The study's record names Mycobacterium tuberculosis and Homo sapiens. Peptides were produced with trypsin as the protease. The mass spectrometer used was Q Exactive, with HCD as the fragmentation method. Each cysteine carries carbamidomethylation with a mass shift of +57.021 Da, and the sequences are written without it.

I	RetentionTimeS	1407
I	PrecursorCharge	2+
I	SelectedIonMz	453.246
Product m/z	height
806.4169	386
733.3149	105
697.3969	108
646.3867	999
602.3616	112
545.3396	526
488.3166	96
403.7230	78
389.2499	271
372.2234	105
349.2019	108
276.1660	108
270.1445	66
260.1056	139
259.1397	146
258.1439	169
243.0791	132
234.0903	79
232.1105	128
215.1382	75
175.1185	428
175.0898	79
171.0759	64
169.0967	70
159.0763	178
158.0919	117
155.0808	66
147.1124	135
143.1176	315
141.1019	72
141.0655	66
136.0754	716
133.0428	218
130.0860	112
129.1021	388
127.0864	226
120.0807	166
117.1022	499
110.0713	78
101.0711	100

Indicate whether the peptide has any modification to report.
No reportable modification.

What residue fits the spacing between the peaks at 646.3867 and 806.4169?
The difference is 160.0302, which corresponds to cysteine (C) with carbamidomethylation, residue mass 160.0306.

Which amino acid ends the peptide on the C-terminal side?
It is arginine (R).

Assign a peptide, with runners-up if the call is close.
VCTGVLTR 0.99

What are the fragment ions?
175.12: y1+ | 276.17: y2+ | 389.25: y3+ | 488.32: y4+ | 545.34: y5+ | 646.39: y6+ | 806.42: y7+ | 260.11: b2+ | 158.09: y1-NH3+ | 259.14: y2-NH3+ | 372.22: y3-NH3+ | 232.11: a2+ | 141.07: int. TG-H2O | 159.08: int. TG | 215.14: int. LT | 258.14: int. TGV | 133.04: imm(C(cam))

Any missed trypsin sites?
Missed sites: 0.